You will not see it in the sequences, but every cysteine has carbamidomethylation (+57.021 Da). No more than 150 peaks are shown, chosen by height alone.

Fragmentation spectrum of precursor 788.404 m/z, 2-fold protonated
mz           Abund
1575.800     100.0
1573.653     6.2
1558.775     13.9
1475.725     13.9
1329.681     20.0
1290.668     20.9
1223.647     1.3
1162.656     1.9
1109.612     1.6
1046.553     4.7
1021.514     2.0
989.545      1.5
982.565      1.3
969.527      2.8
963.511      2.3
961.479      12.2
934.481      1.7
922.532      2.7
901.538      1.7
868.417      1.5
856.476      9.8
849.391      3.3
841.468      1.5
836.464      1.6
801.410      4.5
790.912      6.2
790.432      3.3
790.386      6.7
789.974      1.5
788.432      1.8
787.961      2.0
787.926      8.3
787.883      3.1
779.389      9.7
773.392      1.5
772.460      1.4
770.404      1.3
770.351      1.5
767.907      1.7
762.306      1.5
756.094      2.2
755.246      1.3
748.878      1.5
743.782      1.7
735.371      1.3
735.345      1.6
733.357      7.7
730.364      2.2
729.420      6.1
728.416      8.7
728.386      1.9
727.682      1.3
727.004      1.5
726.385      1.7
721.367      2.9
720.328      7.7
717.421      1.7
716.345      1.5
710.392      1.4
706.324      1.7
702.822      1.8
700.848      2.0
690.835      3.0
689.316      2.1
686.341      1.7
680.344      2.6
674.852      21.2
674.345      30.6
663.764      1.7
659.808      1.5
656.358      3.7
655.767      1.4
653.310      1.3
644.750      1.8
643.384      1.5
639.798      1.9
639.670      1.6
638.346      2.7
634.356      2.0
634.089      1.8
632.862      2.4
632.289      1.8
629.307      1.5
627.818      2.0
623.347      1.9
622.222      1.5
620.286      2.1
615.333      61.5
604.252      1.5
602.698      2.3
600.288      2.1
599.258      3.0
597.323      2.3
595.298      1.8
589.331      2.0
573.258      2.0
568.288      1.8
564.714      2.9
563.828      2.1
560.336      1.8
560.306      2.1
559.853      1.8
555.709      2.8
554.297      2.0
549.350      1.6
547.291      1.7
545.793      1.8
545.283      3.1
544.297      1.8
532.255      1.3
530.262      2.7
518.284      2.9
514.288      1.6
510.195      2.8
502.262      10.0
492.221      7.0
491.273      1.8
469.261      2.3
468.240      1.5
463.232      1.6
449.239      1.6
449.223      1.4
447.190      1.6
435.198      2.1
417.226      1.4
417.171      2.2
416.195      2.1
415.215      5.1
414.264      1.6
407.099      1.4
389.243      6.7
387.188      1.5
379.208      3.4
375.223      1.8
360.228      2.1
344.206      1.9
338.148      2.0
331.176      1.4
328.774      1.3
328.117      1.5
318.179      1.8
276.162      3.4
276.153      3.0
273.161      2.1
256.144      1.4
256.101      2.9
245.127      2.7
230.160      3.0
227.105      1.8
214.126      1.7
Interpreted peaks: 276.153 y2 | 389.243 y3 | 518.284 y4 | 615.333 y5 | 728.416 y6 | 856.476 y7 | 1046.553 y8 | 597.323 y9^2 | 1290.668 y10 | 674.345 y11^2 | 530.262 b5 | 720.328 b6 | 961.479 b8 | 1329.681 y11-H2O | 730.364 y12-NH3^2 | 502.262 a5 | 779.389 parent-H2O^2 | 1575.800 parent | 492.221 internal-GPFW[Trp->Kynurenin] | 773.392 internal-PFW[Trp->Kynurenin]QIP | 674.852 y11^2+i | 729.420 y6+i
Matches:
* VEGPFW[Trp->Kynurenin]QIPELEK: high
PTMs: oxidation to kynurenine on W6
Calculated mass: 1574.7981 Da
Intensity explained: 54%
Bond coverage: 10 of 12
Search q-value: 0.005
Protein match: Thiol:disulfide interchange protein-like protein (Amuc_0343, B2UMX6)
Organism: Akkermansia muciniphila
Precursor neutral mass: 1574.793 Da

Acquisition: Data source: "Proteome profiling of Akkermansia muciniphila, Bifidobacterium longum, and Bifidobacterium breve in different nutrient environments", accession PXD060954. Sample organism: Akkermansia muciniphila ATCC BAA-835. Experimental condition: strain: ATCC BAA-835; treatment: monoculture; medium: BHI base medium; material: cell pellet; time: 24 h. The peptides result from digestion with trypsin. Instrument used: timsTOF Pro.